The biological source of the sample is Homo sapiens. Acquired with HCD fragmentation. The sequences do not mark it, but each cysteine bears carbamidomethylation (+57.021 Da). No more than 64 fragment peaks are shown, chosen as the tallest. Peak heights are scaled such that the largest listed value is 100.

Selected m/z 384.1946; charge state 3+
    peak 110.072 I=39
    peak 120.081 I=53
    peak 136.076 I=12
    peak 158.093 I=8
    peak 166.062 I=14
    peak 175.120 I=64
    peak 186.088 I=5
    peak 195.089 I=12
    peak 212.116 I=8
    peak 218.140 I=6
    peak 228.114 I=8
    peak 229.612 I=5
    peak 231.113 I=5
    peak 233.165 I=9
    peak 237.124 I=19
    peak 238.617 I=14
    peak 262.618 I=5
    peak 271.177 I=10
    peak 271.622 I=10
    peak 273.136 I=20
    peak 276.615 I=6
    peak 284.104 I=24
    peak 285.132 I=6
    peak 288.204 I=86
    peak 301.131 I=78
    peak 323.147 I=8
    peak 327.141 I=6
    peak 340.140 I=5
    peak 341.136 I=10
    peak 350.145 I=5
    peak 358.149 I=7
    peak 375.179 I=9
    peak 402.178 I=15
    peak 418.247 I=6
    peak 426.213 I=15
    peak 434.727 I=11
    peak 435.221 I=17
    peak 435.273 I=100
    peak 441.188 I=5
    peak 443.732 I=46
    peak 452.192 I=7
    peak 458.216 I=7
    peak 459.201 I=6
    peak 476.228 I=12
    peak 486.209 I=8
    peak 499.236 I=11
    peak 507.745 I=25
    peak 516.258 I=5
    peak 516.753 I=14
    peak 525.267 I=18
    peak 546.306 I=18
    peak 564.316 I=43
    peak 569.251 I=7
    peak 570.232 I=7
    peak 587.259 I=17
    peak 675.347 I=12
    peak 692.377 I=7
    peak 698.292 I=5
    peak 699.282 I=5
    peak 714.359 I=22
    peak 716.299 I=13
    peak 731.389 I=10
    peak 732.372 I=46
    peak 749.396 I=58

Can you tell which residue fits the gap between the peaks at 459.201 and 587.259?
The step is 128.058; glutamine (Q) has residue mass 128.059 and matches it.

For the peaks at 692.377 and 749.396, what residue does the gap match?
Observed 57.019, residue mass 57.021, matched to glycine (G).

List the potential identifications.
TYHGQEFIR (very strong, 99%)

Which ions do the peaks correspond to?
- y1, 175.120
- y2, 288.204
- y3, 435.273
- y3^2, 218.140
- y4, 564.316
- y5, 692.377
- y6, 749.396
- y7^2, 443.732
- y8^2, 525.267
- b3, 402.178
- b4, 459.201
- b5, 587.259
- b6, 716.299
- y1-NH3, 158.093
- y2-NH3, 271.177
- y3-NH3, 418.247
- y4-H2O, 546.306
- y5-NH3, 675.347
- y6-H2O, 731.389
- y6-NH3, 732.372
- y7-H2O^2, 434.727
- y7-NH3^2, 435.221
- y8-H2O^2, 516.258
- y8-NH3^2, 516.753
- b4-H2O, 441.188
- b5-H2O, 569.251
- b5-NH3, 570.232
- b6-H2O, 698.292
- b6-NH3, 699.282
- b6-NH3^2, 350.145
- a2, 237.124
- int(GQ), 186.088
- int(HG), 195.089
- int(YH-CO), 273.136
- int(YH), 301.131
- int(HGQ), 323.147
- int(HGQE), 452.192
- int(YHGQ), 486.209
- imm. H, 110.072
- imm. F, 120.081
- imm. Y, 136.076

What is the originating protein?
Histone chaperone ASF1B (ASF1B, Q9NVP2), residues 100 to 108.

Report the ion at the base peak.
mz=435.273; ion=y3; description=the last 3 residues (FIR), charge 1+

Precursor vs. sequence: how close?
theoretical_mz=384.1928; error=+4.6 ppm.

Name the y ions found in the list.
y1, y2, y3, y4, y5, y6, y7 and y8.